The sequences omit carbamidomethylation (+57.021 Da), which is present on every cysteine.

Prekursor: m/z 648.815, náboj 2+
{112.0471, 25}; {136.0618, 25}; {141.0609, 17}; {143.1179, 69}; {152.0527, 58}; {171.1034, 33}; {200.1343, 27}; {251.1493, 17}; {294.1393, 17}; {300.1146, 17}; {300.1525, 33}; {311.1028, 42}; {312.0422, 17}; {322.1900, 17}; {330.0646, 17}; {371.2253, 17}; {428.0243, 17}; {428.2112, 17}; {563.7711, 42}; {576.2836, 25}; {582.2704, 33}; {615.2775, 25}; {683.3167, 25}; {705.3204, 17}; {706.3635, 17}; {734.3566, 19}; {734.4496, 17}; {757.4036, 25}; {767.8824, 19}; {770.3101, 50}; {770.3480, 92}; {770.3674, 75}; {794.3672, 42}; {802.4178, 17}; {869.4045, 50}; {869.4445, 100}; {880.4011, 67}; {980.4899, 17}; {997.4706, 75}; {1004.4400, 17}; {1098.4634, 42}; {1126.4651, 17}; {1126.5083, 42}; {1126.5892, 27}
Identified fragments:
  322.1900 y2 +FR
  582.2704 y4 +EM
  683.3167 y5 +T
  770.3480 y6 +S
  869.4045 y7 +V
  997.4706 y8 +Q
  1126.5083 y9 +E
  563.7711 y9++
  300.1525 b3 +AVE
  428.2112 b4 +Q
  143.1179 a2
Putative peptide: AVEQVSTEMFR
How sure: near certain, 99%
Mods: none
Calculated mass: 1295.6180 Da
Intensity explained: 34%
Bonds covered: 7 of 10
Protein's organism: Escherichia coli
Order taken from the database: A1-V2, E8-M9, F10-R11

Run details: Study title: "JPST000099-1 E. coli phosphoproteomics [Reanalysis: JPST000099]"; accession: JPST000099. Sampled organism(s): Escherichia coli. Sample details: extract: phosphopeptide enrichment. Enzyme: trypsin. MS instrument: TripleTOF 5600.